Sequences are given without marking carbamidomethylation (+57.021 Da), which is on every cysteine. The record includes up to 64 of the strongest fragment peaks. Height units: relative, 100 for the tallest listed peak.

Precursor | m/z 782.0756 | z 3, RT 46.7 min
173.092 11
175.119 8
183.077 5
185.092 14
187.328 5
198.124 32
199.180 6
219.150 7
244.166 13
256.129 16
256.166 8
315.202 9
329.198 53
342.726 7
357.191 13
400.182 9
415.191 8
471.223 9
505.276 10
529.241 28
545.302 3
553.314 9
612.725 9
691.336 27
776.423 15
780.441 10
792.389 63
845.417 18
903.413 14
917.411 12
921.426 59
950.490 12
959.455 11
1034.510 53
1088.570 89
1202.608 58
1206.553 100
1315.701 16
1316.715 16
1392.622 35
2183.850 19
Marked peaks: y2 +PK = 244.166, y3 +A = 315.202, y7 = 776.423, y10 +PNT = 1088.570, y11 +N = 1202.608, y12 +I = 1315.701, b2 +AT = 173.092, b3-H2O = 256.129, internal AAL = 256.166, internal AEAQ = 400.182, y12 13C = 1316.715
Candidates:
  ATTTAEAQAALINPNTGEFKAPK	high, 90%
Modifications: none
Precursor mass error: -0.9 ppm
Matched intensity: 28%
Cleavages seen: 7 of 22
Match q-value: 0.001
Protein match: Gvp36p (GVP36, Q5A473)
Precursor neutral mass: 2343.205 Da
Order taken from the database: A1-T2, T3-L11, P14-T16, G17-K20, P22-K23

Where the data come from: Origin (species): Candida albicans. Recorded for this sample: strain: T0; genotype: wild type; material: cells; medium: YPD; time: exponential phase (OD 1.0-1.5). The digest was prepared with trypsin. Spectra from Q Exactive.